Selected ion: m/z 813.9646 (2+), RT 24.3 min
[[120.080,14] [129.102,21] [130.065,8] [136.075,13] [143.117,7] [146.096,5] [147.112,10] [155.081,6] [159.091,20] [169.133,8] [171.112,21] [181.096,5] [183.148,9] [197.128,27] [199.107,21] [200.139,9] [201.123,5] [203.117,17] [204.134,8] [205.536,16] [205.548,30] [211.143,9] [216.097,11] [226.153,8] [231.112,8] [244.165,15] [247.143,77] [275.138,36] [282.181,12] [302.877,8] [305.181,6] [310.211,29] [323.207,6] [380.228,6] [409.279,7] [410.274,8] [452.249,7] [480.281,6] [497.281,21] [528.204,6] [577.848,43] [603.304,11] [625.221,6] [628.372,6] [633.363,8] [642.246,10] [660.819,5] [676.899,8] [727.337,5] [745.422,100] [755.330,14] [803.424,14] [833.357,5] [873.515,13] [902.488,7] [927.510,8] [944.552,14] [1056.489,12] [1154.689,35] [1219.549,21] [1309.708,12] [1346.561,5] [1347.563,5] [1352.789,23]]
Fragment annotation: 120.08: immonium F; 129.10: y1-H2O; 147.11: y1; 169.13: internal PV-CO; 171.11: internal PT-CO; 181.10: internal PT-H2O; 183.15: internal PI-CO; 197.13: internal PV; 199.11: internal PT; 200.14: internal AK; 204.13: y2; 211.14: internal PI; 226.15: internal KP; 247.14: a2; 275.14: b2; 282.18: internal PIA; 305.18: y3; 323.21: internal KPP; 410.27: internal PIAK; 452.25: y4; 480.28: internal PTPIA; 577.85: y11²⁺; 628.37: y12²⁺; 676.90: y13²⁺; 745.42: y7; 873.52: y8; 944.55: y9; 1154.69: y11; 1352.79: y13
What it could be:
  [Delta:H(2)C(2)]-TFPTPIAKPPVFTGK | moderate
Measured neutral mass: 1625.915 Da

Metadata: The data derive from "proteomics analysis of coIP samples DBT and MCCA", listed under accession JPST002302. The sample was sourced from Mus musculus. Recorded for this sample: treatment: anti-DBT antibody pull-down. Protease for the digest: trypsin. The instrument in this experiment was Q Exactive; ions were fragmented by HCD.